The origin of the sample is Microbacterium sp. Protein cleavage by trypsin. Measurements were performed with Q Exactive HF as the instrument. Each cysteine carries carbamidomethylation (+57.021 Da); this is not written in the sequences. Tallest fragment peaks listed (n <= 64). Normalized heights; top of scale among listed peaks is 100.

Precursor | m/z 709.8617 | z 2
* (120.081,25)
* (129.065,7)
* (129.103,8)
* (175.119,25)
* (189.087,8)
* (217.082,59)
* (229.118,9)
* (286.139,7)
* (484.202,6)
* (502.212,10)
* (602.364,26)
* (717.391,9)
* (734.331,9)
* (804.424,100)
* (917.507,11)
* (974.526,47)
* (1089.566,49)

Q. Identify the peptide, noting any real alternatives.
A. TDLDGISDNITVR
Match confidence: 99%

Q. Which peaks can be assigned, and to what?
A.
- y_1, 175.119
- y_5, 602.364
- y_6, 717.391
- y_7, 804.424
- y_8, 917.507
- y_9, 974.526
- y_10, 1089.566
- b_2, 217.082
- b_5, 502.212
- b_5-18, 484.202
- a_2, 189.087
- internal DL, 229.118
- internal LDG, 286.139

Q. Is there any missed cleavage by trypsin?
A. There are none.